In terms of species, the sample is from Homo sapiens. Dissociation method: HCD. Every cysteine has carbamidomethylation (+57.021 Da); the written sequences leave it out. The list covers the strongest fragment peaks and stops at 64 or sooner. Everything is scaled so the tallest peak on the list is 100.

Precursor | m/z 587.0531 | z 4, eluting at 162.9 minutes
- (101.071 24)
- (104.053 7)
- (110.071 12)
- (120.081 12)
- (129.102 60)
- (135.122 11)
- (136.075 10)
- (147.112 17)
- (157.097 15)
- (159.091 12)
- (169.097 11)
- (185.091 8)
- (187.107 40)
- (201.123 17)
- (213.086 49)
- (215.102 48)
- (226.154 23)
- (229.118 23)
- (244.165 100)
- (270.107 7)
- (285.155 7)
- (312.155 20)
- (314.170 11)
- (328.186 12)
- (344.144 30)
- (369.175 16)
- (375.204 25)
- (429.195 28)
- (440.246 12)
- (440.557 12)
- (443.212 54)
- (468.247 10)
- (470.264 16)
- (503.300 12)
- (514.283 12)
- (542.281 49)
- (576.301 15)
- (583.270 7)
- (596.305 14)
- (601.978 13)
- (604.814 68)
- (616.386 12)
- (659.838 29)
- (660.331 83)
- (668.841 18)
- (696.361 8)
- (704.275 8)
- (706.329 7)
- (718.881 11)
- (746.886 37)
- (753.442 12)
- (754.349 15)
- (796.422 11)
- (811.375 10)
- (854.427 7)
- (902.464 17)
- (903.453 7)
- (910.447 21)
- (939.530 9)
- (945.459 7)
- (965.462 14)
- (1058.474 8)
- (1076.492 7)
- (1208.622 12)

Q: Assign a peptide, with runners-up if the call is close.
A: VDIDVPDVGVQGPDWHLKMPK
Confidence in the match: confident, 99%

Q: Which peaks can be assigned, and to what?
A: y1 +K = 147.112 | y2 +P = 244.165 | y3 +M = 375.204 | y4 +K = 503.300 | y5 +L = 616.386 | y6 +H = 753.442 | y7 +W = 939.530 | y7(2+) = 470.264 | y9(2+) +PD = 576.301 | y10 +G = 1208.622 | y10(2+) = 604.814 | y11(2+) +Q = 668.841 | y13(2+) +GV = 746.886 | y14(2+) +V = 796.422 | y16(2+) +PD = 902.464 | y16(3+) = 601.978 | b2 +VD = 215.102 | b3 +I = 328.186 | b4 +D = 443.212 | b5 +V = 542.281 | b9 = 910.447 | y1-H2O = 129.102 | y2-H2O = 226.154 | y10-NH3(2+) = 596.305 | y11-H2O(2+) = 659.838 | y11-NH3(2+) = 660.331 | a2 = 187.107 | a5 = 514.283 | internal-VG = 157.097 | internal-PD-CO = 185.091 | internal-DI-CO = 201.123 | internal-PD = 213.086 | internal-DI = 229.118 | internal-GPD = 270.107 | internal-GVQ = 285.155 | internal-DVP = 312.155 | internal-DID = 344.144 | internal-PDVG = 369.175 | internal-PDVGV = 468.247 | imm Q = 101.071 | imm M = 104.053 | imm H = 110.071 | imm W = 159.091

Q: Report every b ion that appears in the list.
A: b2, b3, b4, b5 and b9.

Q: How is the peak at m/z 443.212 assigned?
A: The ion at m/z 443.212 is b4, corresponding to the first 4 residues (VDID), charge 1+.

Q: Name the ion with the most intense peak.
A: It is y2 at m/z 244.165: the last 2 residues (PK), charge 1+.

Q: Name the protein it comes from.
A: Neuroblast differentiation-associated protein AHNAK (AHNAK, Q09666), residues 3004 to 3024.